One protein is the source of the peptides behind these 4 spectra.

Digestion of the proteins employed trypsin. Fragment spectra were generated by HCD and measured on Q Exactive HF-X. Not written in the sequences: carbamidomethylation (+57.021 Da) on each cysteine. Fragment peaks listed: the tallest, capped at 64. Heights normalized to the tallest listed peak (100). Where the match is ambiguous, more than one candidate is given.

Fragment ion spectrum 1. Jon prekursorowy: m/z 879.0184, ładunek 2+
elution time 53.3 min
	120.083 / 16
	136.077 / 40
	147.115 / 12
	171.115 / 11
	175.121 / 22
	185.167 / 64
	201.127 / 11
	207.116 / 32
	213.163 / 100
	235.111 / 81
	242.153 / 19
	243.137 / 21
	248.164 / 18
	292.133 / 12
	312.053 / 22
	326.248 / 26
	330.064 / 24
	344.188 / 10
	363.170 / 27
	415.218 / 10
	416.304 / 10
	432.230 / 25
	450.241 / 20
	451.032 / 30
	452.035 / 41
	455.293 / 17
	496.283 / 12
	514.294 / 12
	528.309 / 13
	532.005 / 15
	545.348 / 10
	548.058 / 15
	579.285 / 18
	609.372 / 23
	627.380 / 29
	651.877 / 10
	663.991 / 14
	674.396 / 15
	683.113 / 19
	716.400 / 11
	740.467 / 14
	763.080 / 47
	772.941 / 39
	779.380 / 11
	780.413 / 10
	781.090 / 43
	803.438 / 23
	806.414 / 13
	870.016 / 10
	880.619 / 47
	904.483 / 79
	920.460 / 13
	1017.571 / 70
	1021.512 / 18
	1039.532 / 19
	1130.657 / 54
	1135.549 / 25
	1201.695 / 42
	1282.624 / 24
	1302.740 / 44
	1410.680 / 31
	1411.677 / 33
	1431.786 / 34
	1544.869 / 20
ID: VIIETALLTEEEKIR
Reliability: high
Peak annotations: 175.121 y1; 416.304 y3; 545.348 y4; 674.396 y5; 803.438 y6; 904.483 y7; 1017.571 y8; 1130.657 y9; 1201.695 y10; 1302.740 y11; 651.877 y11 2+; 1431.786 y12; 716.400 y12 2+; 1544.869 y13; 772.941 y13 2+; 213.163 b2; 326.248 b3; 455.293 b4; 627.380 b6; 740.467 b7; 609.372 b6-H2O; 185.167 a2; 870.016 precursor-H2O 2+; 243.137 internal IE; 344.188 internal IET

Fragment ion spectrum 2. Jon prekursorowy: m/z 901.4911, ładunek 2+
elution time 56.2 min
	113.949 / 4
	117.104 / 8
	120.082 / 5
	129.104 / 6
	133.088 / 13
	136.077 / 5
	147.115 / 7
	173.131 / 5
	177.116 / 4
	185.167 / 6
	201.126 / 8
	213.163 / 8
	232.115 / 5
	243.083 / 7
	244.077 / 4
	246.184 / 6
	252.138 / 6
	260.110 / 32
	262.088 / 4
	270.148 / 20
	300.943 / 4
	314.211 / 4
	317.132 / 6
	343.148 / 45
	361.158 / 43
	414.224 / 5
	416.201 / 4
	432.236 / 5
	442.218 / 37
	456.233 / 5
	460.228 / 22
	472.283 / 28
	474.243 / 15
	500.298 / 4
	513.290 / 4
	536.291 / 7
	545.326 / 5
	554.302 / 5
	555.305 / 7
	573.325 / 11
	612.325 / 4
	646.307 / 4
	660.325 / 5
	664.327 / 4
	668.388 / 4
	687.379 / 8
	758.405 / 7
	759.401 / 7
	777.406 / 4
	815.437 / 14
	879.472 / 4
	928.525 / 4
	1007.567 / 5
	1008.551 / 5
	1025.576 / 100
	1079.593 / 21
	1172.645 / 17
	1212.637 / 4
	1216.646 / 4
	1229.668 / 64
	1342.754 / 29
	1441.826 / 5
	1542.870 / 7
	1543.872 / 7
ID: VCTVIGFPLGANTPEVK
Reliability: high
Peak annotations: 147.115 y1; 246.184 y2; 472.283 y4; 687.379 y6; 815.437 y8; 928.525 y9; 1025.576 y10; 513.290 y10 2+; 1172.645 y11; 1229.668 y12; 1342.754 y13; 1441.826 y14; 1542.870 y15; 260.110 b2; 361.158 b3; 460.228 b4; 777.406 b7; 129.104 y1-H2O; 1007.567 y10-H2O; 1008.551 y10-NH3; 1212.637 y12-NH3; 343.148 b3-H2O; 442.218 b4-H2O; 555.305 b5-H2O; 612.325 b6-H2O; 759.401 b7-H2O; 232.115 a2; 432.236 a4; 173.131 internal TV-CO; 185.167 internal VI-CO; 201.126 internal TV; 213.163 internal VI; 244.077 internal CT-H2O; 262.088 internal CT; 314.211 internal TVI; 474.243 internal CTVI; 554.302 internal PLGANT; 120.082 Imm-F; 1543.872 y15 iso1

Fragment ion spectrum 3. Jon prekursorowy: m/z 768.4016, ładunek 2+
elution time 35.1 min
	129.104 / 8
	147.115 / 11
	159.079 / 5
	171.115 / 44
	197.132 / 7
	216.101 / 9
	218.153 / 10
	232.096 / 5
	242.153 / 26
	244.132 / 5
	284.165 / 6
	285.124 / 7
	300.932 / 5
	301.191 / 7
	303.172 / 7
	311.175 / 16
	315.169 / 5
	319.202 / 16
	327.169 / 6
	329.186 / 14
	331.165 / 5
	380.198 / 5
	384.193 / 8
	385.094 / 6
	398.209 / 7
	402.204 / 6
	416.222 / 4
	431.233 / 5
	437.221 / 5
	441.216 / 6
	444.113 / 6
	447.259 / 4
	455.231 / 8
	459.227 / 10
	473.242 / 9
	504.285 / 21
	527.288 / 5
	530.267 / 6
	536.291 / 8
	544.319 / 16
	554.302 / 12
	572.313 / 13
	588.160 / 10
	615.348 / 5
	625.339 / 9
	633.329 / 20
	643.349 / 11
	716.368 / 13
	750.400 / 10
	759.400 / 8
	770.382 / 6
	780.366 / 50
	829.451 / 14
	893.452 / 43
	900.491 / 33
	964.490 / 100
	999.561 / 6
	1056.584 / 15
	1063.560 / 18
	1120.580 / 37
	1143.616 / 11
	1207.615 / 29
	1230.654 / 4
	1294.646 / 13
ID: LGASSGVAIM[Oxidation]EGQTAK
Reliability: high
Peak annotations: 147.115 y1; 218.153 y2; 319.202 y3; 447.259 y4; 504.285 y5; 633.329 y6; 780.366 y7; 893.452 y8; 964.490 y9; 1063.560 y10; 1120.580 y11; 1207.615 y12; 1294.646 y13; 171.115 b2; 242.153 b3; 329.186 b4; 416.222 b5; 473.242 b6; 572.313 b7; 643.349 b8; 129.104 y1-H2O; 301.191 y3-H2O; 716.368 y7-CH4SO; 829.451 y8-CH4SO; 900.491 y9-CH4SO; 999.561 y10-CH4SO; 1056.584 y11-CH4SO; 1143.616 y12-CH4SO; 1230.654 y13-CH4SO; 311.175 b4-H2O; 398.209 b5-H2O; 455.231 b6-H2O; 554.302 b7-H2O; 625.339 b8-H2O; 544.319 a7; 759.400 precursor-H2O 2+; 159.079 internal AS; 216.101 internal GAS; 232.096 internal SSG; 244.132 internal SGV; 315.169 internal SGVA; 331.165 internal SSGV

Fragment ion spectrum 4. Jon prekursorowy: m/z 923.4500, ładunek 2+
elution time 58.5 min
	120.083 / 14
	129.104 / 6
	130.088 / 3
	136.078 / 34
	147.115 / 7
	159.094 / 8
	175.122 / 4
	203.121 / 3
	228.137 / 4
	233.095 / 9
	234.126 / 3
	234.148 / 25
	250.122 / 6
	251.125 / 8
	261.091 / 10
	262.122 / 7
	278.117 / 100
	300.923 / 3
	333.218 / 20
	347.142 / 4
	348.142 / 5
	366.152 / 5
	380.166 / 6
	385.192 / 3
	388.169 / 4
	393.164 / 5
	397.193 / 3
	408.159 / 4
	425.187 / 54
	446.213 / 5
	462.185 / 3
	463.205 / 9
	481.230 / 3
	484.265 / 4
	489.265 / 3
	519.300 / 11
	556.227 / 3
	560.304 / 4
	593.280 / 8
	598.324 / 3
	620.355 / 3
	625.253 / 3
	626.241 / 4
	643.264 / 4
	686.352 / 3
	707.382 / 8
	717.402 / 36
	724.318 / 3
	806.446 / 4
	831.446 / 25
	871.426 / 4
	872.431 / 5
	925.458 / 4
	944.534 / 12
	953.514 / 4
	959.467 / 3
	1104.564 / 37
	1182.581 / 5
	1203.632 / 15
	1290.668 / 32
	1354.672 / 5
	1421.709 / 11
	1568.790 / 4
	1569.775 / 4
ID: YNFMSVCINPTWVSK
Reliability: high
Peak annotations: 147.115 y1; 234.148 y2; 333.218 y3; 519.300 y4; 620.355 y5; 717.402 y6; 831.446 y7; 944.534 y8; 1104.564 y9; 1203.632 y10; 1290.668 y11; 1421.709 y12; 1568.790 y13; 278.117 b2; 425.187 b3; 556.227 b4; 643.264 b5; 129.104 y1-H2O; 130.088 y1-NH3; 261.091 b2-NH3; 408.159 b3-NH3; 625.253 b5-H2O; 626.241 b5-NH3; 724.318 b6-H2O; 250.122 a2; 397.193 a3; 228.137 internal IN; 234.126 internal NF-CO; 262.122 internal NF; 347.142 internal SVC; 348.142 internal FMS-H2O; 366.152 internal FMS; 385.192 internal PTW; 388.169 internal CIN; 393.164 internal NFM; 484.265 internal PTWV; 120.083 Imm-F; 136.078 Imm-Y; 159.094 Imm-W

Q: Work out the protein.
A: Deoxyribose-phosphate aldolase (deoC, A0AAW9JNJ1, Carnobacterium maltaromaticum).

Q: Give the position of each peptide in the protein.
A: YNFMSVCINPTWVSK (33-47), VCTVIGFPLGANTPEVK (59-75), VIIETALLTEEEKIR (126-140), LGASSGVAIMEGQTAK (205-220).

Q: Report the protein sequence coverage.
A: Covered: 63 of 223 residues = 28%.